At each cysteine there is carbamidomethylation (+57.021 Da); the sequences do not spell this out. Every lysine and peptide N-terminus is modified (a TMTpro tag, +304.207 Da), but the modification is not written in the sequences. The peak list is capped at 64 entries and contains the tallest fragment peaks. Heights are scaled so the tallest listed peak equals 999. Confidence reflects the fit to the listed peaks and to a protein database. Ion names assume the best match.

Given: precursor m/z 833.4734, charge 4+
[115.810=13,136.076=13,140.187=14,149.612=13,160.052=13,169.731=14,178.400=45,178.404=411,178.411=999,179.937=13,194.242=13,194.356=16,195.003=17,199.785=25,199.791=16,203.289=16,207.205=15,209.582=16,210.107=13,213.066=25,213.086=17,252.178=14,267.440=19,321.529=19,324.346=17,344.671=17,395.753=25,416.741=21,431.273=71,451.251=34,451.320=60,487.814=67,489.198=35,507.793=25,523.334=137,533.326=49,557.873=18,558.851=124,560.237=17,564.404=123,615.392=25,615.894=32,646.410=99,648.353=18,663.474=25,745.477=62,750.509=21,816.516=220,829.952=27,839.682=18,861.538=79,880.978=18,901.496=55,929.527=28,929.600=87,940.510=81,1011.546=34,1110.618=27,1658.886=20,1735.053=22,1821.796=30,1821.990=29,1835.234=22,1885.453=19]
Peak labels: 136.08 is imm. Y | 451.32 is y(1) | 564.40 is y(2) | 663.47 is y(3) | 750.51 is y(4) | 829.95 is y(12)(2+) | 861.54 is b(6) | 1658.89 is y(12)
Candidate: TISALAIAALAEAATPYGIESFDSVLK
Estimated confidence: about even, 60%
Could also be: none

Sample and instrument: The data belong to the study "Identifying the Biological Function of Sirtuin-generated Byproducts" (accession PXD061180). The origin of the sample is Homo sapiens. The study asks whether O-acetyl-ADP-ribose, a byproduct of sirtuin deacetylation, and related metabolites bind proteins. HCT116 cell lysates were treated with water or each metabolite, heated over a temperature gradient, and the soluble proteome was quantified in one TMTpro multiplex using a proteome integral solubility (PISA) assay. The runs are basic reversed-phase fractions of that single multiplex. Experimental condition: strain: HCT116; material: cell lysate; extract: soluble fraction after 48-58 °C heat gradient; multiplexed treatments: water control, O-acetyl-ADP-ribose, ADP-ribose, nicotinamide, NAD, AMP (1 mM each). Enzyme: trypsin. Note that the data were acquired on Orbitrap Fusion Lumos with HCD fragmentation.